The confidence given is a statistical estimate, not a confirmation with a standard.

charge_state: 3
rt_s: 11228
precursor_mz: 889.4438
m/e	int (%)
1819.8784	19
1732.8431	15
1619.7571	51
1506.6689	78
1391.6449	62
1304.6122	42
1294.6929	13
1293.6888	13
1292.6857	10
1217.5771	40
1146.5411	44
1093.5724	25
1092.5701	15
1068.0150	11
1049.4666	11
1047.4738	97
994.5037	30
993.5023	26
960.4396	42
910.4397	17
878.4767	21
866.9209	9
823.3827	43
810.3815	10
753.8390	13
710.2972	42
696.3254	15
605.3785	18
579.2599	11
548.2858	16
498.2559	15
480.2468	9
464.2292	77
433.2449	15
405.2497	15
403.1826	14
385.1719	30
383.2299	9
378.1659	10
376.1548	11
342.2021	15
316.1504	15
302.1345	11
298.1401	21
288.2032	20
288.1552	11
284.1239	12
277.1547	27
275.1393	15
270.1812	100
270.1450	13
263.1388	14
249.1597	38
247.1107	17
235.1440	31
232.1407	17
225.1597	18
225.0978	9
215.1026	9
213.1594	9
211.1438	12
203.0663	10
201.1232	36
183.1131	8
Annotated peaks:
464.2292 → y4
579.2599 → y5
710.2972 → y6
823.3827 → y7
960.4396 → y8
1047.4738 → y9
1146.5411 → y10
1217.5771 → y11
1304.6122 → y12
1391.6449 → y13
696.3254 → y13^2
1506.6689 → y14
753.8390 → y14^2
1619.7571 → y15
810.3815 → y15^2
1732.8431 → y16
866.9209 → y16^2
1819.8784 → y17
910.4397 → y17^2
1068.0150 → y20^2
270.1812 → b3
433.2449 → b4
405.2497 → a4
183.1131 → int SL-H2O
201.1232 → int SL
203.0663 → int DS
213.1594 → int VL
215.1026 → int VD
225.0978 → int SH
235.1440 → int YV-CO
249.1597 → int LY-CO
263.1388 → int YV
270.1450 → int SLS-H2O
277.1547 → int LY
284.1239 → int VDS-H2O
288.1552 → int SLS
298.1401 → int DSL-H2O
302.1345 → int VDS
316.1504 → int DSL
342.2021 → int LLD
378.1659 → int YVD
403.1826 → int DSLS
Peptide candidates:
1) GVLYVDSLSLLDSSAVSHIMDAMSR | 99%
Error: +0.2 ppm
Explained intensity: 76%
Bonds covered: 17 of 24
Source protein: Magnesium-chelatase 67 kDa subunit (bchD, Q93SW0)
Order taken from the database: G1-L3, D6-L8, A22-R25
Likely interfering peptide: VM(ox)EFLKPLGLNISLVDASDLFLGR (3+), giving y2 232.1407, b2 247.1107, b3 376.1548, y5 605.3785, y8 878.4767, y9 993.5023, y10 1092.5701, y12 1292.6857

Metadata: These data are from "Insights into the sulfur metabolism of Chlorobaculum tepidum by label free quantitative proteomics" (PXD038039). Source species: Chlorobaculum tepidum TLS. Enzyme used for proteolysis: trypsin. Peptide fragmentation: HCD.